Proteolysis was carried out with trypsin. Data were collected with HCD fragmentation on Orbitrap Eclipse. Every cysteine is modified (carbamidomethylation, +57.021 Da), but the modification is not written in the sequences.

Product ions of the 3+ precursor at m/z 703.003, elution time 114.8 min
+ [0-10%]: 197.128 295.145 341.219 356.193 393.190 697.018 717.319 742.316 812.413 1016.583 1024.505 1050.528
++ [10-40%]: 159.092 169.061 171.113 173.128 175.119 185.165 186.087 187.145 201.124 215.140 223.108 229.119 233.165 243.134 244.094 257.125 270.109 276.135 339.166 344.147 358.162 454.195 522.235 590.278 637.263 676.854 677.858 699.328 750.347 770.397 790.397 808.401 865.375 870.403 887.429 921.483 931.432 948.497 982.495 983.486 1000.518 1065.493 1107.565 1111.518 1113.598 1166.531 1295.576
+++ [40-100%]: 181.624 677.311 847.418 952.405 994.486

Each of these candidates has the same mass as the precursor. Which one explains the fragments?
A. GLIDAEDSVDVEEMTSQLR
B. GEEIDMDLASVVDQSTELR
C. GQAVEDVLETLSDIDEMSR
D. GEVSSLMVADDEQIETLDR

GQAVEDVLETLSDIDEMSR (C). Matched b and y ions by option: 2 for A, 1 for B, 15 for C and 1 for D.

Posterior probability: 99%
Ion assignments:
m/z 175.119: y1
m/z 393.190: y3
m/z 522.235: y4
m/z 637.263: y5
m/z 750.347: y6
m/z 865.375: y7
m/z 952.405: y8
m/z 1065.493: y9
m/z 1166.531: y10
m/z 1295.576: y11
m/z 186.087: b2
m/z 257.125: b3
m/z 356.193: b4
m/z 699.328: b7
m/z 812.413: b8
m/z 169.061: b2-NH3
m/z 339.166: b4-NH3
m/z 1024.505: b10-H2O
m/z 344.147: int(VED)
m/z 358.162: int(IDE)
Apparently also in the isolation window: GPYDVANLGLLFGLSENEAK, charge 3, m/z 703.03; its peaks: y5 590.278, y6 677.311, b7 717.319, y7 790.397, y8 847.418, b9 887.429, y9 994.486, b10 1000.518, y10 1107.565, b11 1113.598